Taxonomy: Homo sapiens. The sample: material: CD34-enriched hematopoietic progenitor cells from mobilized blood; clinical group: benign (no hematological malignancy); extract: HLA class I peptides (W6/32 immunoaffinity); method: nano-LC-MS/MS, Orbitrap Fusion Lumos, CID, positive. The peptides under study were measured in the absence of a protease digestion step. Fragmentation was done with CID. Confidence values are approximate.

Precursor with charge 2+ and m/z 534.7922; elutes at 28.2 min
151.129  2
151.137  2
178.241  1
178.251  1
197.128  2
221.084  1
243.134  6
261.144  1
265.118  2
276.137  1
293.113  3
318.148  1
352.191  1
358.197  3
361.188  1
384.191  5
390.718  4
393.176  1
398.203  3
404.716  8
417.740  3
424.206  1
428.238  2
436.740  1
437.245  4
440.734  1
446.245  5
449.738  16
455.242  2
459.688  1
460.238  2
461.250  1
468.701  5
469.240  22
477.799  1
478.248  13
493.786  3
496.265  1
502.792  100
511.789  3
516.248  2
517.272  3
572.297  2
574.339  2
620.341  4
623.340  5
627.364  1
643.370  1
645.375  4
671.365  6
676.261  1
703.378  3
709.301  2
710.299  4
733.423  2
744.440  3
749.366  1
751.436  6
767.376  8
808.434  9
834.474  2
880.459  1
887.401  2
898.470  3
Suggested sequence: GLM(+15.99)KKAYEL [fairly confident] / GIM(+15.99)KKAYEL [doubtful]
Mods: oxidation on M3; Precursor error: +1.2 ppm; Bond coverage: 7 of 8; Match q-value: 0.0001; Order not shown by the fragments: G1-L2
Marked peaks for the leading candidate: 261.144 = y2, 424.206 = y3, 623.340 = y5, 751.436 = y6, 898.470 = y7, 449.738 = y7++, 318.148 = b3, 446.245 = b4, 574.339 = b5, 645.375 = b6, 808.434 = b7, 469.240 = b8++, 243.134 = y2-H2O, 733.423 = y6-H2O, 834.474 = y7-CH4SO, 880.459 = y7-H2O, 417.740 = y7-CH4SO++, 440.734 = y7-H2O++, 428.238 = b4-H2O, 627.364 = b6-H2O, 744.440 = b7-CH4SO, 460.238 = b8-H2O++, 502.792 = precursor-CH4SO++